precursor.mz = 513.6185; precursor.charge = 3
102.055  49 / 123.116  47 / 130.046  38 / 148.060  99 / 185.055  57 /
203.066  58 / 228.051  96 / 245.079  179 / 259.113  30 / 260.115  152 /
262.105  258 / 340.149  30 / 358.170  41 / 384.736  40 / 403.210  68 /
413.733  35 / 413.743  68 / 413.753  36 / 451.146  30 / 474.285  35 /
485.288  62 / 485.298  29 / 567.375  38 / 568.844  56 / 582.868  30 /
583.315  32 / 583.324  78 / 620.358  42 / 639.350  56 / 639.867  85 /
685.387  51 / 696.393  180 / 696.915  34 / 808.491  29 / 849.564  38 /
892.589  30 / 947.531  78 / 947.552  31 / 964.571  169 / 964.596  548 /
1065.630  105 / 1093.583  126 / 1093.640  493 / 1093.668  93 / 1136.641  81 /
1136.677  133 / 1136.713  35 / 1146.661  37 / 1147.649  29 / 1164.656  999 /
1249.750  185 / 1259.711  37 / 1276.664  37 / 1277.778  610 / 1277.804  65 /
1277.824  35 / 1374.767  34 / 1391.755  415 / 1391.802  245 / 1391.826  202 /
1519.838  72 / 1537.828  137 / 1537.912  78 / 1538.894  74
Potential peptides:
#1 RPNRLIVDEAINE 99%
Mods: none
Theoretical neutral mass: 1537.8213 Da
Precursor error: +8.1 ppm
Intensity explained: 52%
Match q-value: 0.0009
Taxon: Homo sapiens
Residues whose order the peaks leave open: R1-V7
Peaks accounted for:
ion	m/z
E immonium	102.055
y1-18	130.046
y1	148.060
y2-17	245.079
y2	262.105
y3-17	358.170
b8-17^2+	474.285
b5-17	620.358
b11^2+	639.350
b12^2+	696.393
b7	849.564
b8-17	947.552
b8	964.571
a9	1065.630
b9	1093.583
a10	1136.641
b10-18	1146.661
b10-17	1147.649
b10	1164.656
a11	1249.750
b11-18	1259.711
b11	1277.778
b12-17	1374.767
b12	1391.755

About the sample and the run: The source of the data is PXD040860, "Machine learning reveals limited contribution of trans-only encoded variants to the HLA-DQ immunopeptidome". The sample analysed here came from Homo sapiens. Sample details: run type: fraction series; strain: IHW09063; material: HLA-homozygous B lymphoblastoid cells; medium: RPMI with 15% fetal bovine serum and sodium pyruvate; extract: HLA-DQ-bound peptides (SPVL3 antibody affinity eluate); fraction: RP-HPLC fraction 20. Which protease was used? None; the peptides were measured undigested. The experiment used TripleTOF 5600 as its mass spectrometer.